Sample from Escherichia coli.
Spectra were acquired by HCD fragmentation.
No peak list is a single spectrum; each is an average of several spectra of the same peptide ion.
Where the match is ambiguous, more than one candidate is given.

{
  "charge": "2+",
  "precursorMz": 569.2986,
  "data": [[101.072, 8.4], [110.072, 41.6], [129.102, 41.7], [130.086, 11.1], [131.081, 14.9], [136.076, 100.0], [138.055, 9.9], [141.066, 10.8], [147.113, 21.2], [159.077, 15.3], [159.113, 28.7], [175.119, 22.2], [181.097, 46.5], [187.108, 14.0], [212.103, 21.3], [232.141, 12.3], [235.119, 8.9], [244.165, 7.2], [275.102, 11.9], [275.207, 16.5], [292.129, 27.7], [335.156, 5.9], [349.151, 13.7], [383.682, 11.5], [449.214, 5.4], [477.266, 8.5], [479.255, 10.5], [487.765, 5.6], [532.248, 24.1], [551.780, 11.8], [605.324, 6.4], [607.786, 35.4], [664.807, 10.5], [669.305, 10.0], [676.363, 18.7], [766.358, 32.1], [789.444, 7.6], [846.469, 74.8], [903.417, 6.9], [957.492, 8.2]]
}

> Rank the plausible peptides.
YQGLAQSDKK, 99%

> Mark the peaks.
147.11 is y1, 275.21 is y2, 477.27 is y4, 605.32 is y5, 676.36 is y6, 789.44 is y7, 846.47 is y8, 487.77 is y9 2+, 292.13 is b2, 349.15 is b3, 129.10 is y1-H2O, 130.09 is y1-NH3, 957.49 is y9-NH3, 479.26 is y9-NH3 2+, 275.10 is b2-NH3, 101.07 is imm. Q, 136.08 is imm. Y

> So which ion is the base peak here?
m/z 136.076 is imm. Y: the immonium ion of tyrosine.

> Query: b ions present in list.
b2 and b3.